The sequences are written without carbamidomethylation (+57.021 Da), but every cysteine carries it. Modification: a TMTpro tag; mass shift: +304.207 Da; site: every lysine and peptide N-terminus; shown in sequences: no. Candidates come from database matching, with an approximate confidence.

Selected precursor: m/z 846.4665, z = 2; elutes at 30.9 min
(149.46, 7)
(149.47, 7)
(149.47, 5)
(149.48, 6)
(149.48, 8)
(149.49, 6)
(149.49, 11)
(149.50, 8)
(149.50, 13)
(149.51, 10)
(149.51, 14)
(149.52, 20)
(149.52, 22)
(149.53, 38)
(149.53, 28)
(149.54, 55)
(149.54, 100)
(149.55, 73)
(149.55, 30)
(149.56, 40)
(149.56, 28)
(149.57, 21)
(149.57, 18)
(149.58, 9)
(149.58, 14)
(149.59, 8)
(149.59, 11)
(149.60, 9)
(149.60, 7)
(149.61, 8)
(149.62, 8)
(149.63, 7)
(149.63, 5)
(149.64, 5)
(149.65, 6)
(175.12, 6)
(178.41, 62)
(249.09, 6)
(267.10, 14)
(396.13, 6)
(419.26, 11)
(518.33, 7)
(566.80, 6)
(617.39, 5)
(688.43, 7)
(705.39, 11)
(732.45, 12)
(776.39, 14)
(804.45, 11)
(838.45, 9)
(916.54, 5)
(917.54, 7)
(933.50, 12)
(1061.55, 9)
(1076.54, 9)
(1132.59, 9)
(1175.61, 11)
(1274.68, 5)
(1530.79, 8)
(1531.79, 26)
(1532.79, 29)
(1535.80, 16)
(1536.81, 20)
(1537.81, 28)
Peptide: NVVALDTEVASNR
P(correct): 0.90
Modifications: only the fixed ones
Elemental formula: C65[13C]7H123N19[15N]2O25
Precursor mass error: +0.6 ppm
Taxon: Homo sapiens
Precursor neutral mass: 1690.918 Da
Residues the ladder does not order: L5-D6, T7-N12
Peak identities: 175.12 = y1; 776.39 = y7; 419.26 = b1; 518.33 = b2; 617.39 = b3; 688.43 = b4; 916.54 = b6

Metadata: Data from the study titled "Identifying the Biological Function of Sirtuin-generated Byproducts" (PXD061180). In terms of species, the sample is from Homo sapiens. The study asks whether O-acetyl-ADP-ribose, a byproduct of sirtuin deacetylation, and related metabolites bind proteins. HCT116 cell lysates were treated with water or each metabolite, heated over a temperature gradient, and the soluble proteome was quantified in one TMTpro multiplex using a proteome integral solubility (PISA) assay. The runs are basic reversed-phase fractions of that single multiplex. Recorded for this sample: strain: HCT116; material: cell lysate; extract: soluble fraction after 48-58 °C heat gradient; multiplexed treatments: water control, O-acetyl-ADP-ribose, ADP-ribose, nicotinamide, NAD, AMP (1 mM each). Proteins were digested with trypsin. The measurements used Orbitrap Fusion Lumos as the mass spectrometer and HCD for fragmentation.